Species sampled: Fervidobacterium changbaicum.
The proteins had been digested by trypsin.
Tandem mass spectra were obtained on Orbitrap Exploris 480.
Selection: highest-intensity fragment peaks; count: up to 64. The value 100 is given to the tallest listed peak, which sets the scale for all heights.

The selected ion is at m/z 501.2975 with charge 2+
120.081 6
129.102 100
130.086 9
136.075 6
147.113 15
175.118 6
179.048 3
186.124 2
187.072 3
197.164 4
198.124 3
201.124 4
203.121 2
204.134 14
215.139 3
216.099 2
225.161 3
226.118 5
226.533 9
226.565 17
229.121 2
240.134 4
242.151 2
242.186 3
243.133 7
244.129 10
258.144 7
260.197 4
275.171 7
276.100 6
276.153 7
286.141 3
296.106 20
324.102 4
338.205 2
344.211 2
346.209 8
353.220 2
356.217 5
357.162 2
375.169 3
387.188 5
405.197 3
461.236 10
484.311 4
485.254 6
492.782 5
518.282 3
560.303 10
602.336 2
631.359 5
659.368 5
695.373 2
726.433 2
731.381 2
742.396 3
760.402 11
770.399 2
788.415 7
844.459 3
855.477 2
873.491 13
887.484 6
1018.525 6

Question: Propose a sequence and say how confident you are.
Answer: KLELLEEK [confident, 99%]

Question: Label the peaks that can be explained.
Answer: 129.10 [y1-H2O]; 130.09 [y1-NH3]; 147.11 [y1]; 225.16 [b2-NH3]; 242.19 [b2]; 258.14 [y2-H2O]; 276.15 [y2]; 338.21 [LEL-H2O internal]; 353.22 [b3-H2O]; 356.22 [LEL internal]; 387.19 [y3-H2O]; 405.20 [y3]; 484.31 [b4]; 492.78 [prec-NH3(2+)]; 518.28 [y4]; 631.36 [y5]; 726.43 [b6]; 742.40 [y6-H2O]; 760.40 [y6]; 855.48 [b7]; 873.49 [y7]
Another precursor seems to contribute: LKDKMVEVVDAAGK (3+), giving 204.13 [y2]; 275.17 [y3]; 346.21 [y4]; 461.24 [y5]; 560.30 [y6]; 659.37 [y7]; 788.42 [y8]; 844.46 [b7]; 887.48 [y9]; 1018.53 [y10]